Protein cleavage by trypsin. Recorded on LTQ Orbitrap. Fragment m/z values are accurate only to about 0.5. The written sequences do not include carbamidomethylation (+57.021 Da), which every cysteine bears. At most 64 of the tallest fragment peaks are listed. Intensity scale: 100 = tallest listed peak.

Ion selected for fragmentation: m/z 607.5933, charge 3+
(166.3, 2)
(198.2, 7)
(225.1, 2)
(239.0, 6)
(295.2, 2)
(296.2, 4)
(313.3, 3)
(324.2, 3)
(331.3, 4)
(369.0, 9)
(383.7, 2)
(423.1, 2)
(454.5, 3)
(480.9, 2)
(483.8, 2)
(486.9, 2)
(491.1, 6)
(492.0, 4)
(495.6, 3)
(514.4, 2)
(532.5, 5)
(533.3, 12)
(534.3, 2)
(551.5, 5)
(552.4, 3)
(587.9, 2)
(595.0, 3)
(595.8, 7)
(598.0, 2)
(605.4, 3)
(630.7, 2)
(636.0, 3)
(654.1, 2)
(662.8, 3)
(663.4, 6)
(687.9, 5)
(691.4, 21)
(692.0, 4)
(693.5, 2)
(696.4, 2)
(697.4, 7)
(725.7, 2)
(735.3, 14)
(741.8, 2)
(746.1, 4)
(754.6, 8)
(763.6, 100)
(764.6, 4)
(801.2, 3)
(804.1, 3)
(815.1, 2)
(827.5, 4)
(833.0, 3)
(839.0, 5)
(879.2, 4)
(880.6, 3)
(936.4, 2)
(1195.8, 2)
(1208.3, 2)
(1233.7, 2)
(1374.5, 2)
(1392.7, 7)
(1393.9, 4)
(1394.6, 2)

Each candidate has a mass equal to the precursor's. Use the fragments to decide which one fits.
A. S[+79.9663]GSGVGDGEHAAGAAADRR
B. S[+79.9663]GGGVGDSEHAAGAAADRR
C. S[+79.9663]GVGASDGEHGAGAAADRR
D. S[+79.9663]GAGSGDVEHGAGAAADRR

S[+79.9663]GAGSGDVEHGAGAAADRR, listed as D.

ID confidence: probable, 95%
Peak annotations: 225.1 [b2+]; 296.2 [b3+]; 313.3 [y2-H2O+]; 331.3 [y2+]; 605.4 [y12++]; 662.8 [y13++]; 691.4 [y14++]; 735.3 [y15++]; 746.1 [b17++]; 763.6 [y16++]; 936.4 [b11-H3PO4+]; 1392.7 [b17-H3PO4+]; 1393.9 [b17-H3PO4+ 13C]